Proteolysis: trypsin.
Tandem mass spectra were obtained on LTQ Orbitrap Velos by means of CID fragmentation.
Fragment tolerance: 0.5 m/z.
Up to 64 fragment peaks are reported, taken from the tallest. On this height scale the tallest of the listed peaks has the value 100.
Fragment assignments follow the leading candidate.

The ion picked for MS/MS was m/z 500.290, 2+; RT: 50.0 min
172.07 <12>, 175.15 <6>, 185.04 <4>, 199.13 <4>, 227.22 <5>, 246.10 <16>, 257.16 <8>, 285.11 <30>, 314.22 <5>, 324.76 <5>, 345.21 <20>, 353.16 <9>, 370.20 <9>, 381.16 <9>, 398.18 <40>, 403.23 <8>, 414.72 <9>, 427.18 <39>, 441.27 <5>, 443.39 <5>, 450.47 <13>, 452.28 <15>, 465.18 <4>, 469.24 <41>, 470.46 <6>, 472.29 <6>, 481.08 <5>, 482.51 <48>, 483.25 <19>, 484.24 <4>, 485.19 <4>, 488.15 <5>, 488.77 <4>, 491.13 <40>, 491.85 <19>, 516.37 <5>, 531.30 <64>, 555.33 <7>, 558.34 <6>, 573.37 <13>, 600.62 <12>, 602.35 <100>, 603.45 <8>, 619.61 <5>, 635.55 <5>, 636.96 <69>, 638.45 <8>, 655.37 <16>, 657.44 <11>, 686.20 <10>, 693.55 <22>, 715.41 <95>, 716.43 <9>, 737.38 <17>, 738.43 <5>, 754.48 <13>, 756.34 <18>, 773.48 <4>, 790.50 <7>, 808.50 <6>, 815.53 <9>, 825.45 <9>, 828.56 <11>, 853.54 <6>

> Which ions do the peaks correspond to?
y1 175.15; y2 246.10; y3 345.21; y4 531.30; y5 602.35; y6 715.41; y7 828.56; y7^2 414.72; b2 172.07; b3 285.11; b4 398.18; b5 469.24; b6 655.37; b7 754.48; b8 825.45; b4-NH3 381.16; b5-NH3 452.28; b7-NH3 737.38; b8-NH3 808.50; a3 257.16; a4 370.20; a5 441.27; precursor-H2O^2 491.13; y5 iso1 603.45; y6 iso1 716.43; b7-NH3 iso1 738.43

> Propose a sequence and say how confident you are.
GNIIAWVAR (prob. 99%)

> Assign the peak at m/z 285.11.
The identity of the m/z 285.11 peak is b3: the first 3 residues (GNI), charge 1+.

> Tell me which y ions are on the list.
y1, y2, y3, y4, y5, y6 and y7.

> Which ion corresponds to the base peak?
The identity of the m/z 602.35 peak is y5: the last 5 residues (AWVAR), charge 1+.

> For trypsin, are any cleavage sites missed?
Zero missed sites.